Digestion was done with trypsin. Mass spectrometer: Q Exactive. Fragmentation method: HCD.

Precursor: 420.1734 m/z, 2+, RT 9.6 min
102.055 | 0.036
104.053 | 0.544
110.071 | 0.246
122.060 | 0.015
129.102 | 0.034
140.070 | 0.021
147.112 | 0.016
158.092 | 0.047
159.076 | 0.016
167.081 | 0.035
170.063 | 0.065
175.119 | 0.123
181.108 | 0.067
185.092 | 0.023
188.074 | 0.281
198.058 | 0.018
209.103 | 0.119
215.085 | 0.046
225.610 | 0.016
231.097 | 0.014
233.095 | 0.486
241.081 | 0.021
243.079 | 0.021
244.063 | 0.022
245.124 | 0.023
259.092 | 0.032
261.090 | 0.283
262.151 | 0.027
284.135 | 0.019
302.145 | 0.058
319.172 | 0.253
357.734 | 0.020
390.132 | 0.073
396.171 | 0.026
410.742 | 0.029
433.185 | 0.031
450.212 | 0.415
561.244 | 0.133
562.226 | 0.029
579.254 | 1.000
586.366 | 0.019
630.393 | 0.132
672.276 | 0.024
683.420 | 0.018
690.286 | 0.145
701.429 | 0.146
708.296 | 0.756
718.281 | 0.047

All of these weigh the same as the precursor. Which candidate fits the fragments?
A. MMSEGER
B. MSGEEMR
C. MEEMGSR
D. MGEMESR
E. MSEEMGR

C fits best. A count of matched b and y ions gives 2 for A, 2 for B, 9 for C, 3 for D and 2 for E.

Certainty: confident
Labelled peaks: 175.119 [y1], 262.151 [y2], 319.172 [y3], 450.212 [y4], 225.610 [y4^2], 579.254 [y5], 708.296 [y6], 261.090 [b2], 390.132 [b3], 158.092 [y1-NH3], 245.124 [y2-NH3], 302.145 [y3-NH3], 433.185 [y4-NH3], 561.244 [y5-H2O], 562.226 [y5-NH3], 690.286 [y6-H2O], 243.079 [b2-H2O], 233.095 [a2], 231.097 [int(EE-CO)], 241.081 [int(EE-H2O)], 259.092 [int(EE)], 102.055 [imm. E], 104.053 [imm. M]